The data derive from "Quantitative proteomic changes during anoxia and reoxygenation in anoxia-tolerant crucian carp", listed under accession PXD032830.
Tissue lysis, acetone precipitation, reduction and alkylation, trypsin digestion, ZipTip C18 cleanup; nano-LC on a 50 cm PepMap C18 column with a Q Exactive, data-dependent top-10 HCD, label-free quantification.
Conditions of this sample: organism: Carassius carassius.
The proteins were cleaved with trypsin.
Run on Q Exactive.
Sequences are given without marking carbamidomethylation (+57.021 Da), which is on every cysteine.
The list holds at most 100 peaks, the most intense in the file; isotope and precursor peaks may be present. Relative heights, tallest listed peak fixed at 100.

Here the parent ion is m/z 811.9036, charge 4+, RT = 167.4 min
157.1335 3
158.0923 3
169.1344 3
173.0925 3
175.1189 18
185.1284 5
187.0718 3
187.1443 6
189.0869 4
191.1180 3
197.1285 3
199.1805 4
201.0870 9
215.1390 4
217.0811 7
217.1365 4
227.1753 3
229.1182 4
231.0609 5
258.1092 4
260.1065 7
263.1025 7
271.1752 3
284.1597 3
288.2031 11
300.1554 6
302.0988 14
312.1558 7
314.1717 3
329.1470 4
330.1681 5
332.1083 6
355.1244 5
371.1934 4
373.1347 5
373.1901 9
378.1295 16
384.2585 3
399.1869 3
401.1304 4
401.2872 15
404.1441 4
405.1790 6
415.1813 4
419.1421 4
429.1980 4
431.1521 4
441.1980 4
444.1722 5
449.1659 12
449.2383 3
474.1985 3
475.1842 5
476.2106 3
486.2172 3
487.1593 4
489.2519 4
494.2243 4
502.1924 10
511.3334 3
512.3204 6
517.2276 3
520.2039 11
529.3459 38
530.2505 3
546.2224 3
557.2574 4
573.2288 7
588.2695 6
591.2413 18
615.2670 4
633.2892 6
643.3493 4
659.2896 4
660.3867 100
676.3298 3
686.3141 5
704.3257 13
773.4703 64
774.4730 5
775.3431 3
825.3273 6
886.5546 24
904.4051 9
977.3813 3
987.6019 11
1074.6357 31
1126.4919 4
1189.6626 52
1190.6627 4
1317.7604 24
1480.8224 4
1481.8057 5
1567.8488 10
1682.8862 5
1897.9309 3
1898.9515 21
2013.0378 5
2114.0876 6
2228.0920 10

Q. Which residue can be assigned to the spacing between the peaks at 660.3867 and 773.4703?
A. With a residue mass of 113.0841, leucine or isoleucine (L/I) matches the gap of 113.0836.

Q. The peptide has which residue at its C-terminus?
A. The residue is arginine (R).

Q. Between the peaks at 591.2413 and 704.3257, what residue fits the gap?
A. That is a gap of 113.0844, so it matches leucine or isoleucine (L/I) (residue mass 113.0841).

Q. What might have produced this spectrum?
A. AAFDDAIAELDTLSEDSYKDSTLIMQLLR
Confidence in the match: 99%

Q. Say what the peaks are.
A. int(AI-CO) (157.1335); y1-NH3 (158.0923); int(AE-CO) (173.0925); y1 (175.1189); int(AI) (185.1284); int(DA) (187.0718); int(TL-CO) (187.1443); int(ST) (189.0869); int(TL-H2O) (197.1285); int(LI-CO) (199.1805); int(AE) (201.0870); int(TL) (215.1390); int(DT) (217.0811); int(LI) (227.1753); int(LD) (229.1182); int(DD) (231.0609); int(MQ) (260.1065); int(FD) (263.1025); y2-NH3 (271.1752); y2 (288.2031); int(DAI) (300.1554); int(DDA) (302.0988); int(LDT-H2O) (312.1558); int(IAE) (314.1717); int(LDT) (330.1681); int(SED) (332.1083); int(DAIA) (371.1934); int(IMQ) (373.1901); int(FDD) (378.1295); y3-NH3 (384.2585); y3 (401.2872); b4 (405.1790); int(DDAI) (415.1813); int(SEDS) (419.1421); int(AELD) (429.1980); int(AFDD) (449.1659); int(DSYK) (494.2243); b5-H2O (502.1924); y4-H2O (511.3334); y4-NH3 (512.3204); b5 (520.2039); y4 (529.3459); b6-H2O (573.2288); b6 (591.2413); y5 (660.3867); a7 (676.3298); b7-H2O (686.3141); b7 (704.3257); y6 (773.4703); y6 isotope (774.4730); y7 (886.5546); b9 (904.4051); y8 (987.6019); y9 (1074.6357); y10 (1189.6626); y10 isotope (1190.6627); y11 (1317.7604); y12 (1480.8224); y13 (1567.8488); y14 (1682.8862); y16 (1898.9515)

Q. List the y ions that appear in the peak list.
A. y1, y2, y3, y4, y5, y6, y7, y8, y9, y10, y11, y12, y13, y14 and y16.

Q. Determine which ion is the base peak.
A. The signal at m/z 660.3867 corresponds to y5, namely the last 5 residues (MQLLR), charge 1+.

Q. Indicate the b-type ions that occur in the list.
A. b4, b5, b6, b7 and b9.

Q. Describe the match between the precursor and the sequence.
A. From the calculated m/z, 811.9037, an error of -0.1 ppm follows.